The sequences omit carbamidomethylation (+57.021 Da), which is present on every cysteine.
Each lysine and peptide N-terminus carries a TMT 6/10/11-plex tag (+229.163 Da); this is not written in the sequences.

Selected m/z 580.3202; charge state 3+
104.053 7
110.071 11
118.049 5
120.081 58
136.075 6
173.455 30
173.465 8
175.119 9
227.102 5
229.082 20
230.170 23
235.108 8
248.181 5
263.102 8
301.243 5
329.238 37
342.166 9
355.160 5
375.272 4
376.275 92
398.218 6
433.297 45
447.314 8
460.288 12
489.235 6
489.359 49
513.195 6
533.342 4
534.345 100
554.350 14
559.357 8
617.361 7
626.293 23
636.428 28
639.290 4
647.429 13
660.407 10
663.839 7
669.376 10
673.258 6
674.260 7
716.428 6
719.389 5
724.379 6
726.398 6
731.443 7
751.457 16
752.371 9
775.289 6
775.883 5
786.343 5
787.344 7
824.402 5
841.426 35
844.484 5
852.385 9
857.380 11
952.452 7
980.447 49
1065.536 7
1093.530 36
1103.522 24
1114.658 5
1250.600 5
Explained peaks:
120.081	Imm-F
230.170	tag ion
301.243	a1
329.238	b1
376.275	y1
489.359	y2
513.195	internal PQDGD
554.350	b3
636.428	y3
669.376	b4
726.398	b5
751.457	y4
824.402	b6-NH3
841.426	b6
1103.522	b8
1250.600	b9
Suggested sequence: VPQDGDFDFLK
Probability correct: 99%
Molecular formula: C75[13C]8H125N15[15N]2O23
Theoretical neutral mass: 1737.9343 Da
Share of listed intensity explained: 41%
Bonds covered: 9 of 10
From protein: Serine/threonine-protein kinase 3 (STK3, Q13188)
Species: Homo sapiens
Precursor neutral mass: 1737.939 Da

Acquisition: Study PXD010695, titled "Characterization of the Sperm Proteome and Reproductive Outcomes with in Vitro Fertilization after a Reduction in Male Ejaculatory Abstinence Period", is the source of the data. This one is from Homo sapiens. Conditions of this sample: material: sperm from semen; clinical group: normal. Digested with trypsin. Spectra were acquired by HCD fragmentation; the instrument was Orbitrap Fusion.